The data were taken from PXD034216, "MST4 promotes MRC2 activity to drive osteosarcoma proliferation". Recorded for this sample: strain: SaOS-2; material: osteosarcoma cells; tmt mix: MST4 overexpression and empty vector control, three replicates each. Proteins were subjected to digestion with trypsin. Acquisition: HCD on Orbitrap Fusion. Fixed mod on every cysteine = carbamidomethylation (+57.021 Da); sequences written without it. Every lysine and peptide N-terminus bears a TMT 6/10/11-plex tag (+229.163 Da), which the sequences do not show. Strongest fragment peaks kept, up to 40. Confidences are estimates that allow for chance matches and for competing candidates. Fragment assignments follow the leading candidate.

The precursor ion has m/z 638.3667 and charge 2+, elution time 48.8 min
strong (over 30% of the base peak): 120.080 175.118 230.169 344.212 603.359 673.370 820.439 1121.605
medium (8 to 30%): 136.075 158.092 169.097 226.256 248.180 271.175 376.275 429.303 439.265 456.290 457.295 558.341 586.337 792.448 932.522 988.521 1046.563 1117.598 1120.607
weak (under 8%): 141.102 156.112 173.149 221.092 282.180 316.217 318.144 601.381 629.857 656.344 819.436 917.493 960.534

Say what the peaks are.
| m/z | ion |
|---|---|
| 175.118 | y1 |
| 456.290 | y4 |
| 603.359 | y5 |
| 819.436 | y7 |
| 932.522 | y8 |
| 344.212 | b1 |
| 457.295 | b2 |
| 558.341 | b3 |
| 673.370 | b4 |
| 820.439 | b5 |
| 917.493 | b6 |
| 988.521 | b7 |
| 158.092 | y1-NH3 |
| 271.175 | y2-NH3 |
| 439.265 | y4-NH3 |
| 586.337 | y5-NH3 |
| 656.344 | b4-NH3 |
| 316.217 | a1 |
| 429.303 | a2 |
| 792.448 | a5 |
| 960.534 | a7 |
| 629.857 | precursor-NH3++ |
| 141.102 | PA-CO internal |
| 169.097 | PA internal |
| 282.180 | PAL internal |
| 120.080 | imm. F |
| 230.169 | intact tag |

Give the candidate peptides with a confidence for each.
NLTDFPALR
Match probability: 99%
Other possibilities: none

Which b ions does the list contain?
b1, b2, b3, b4, b5, b6 and b7.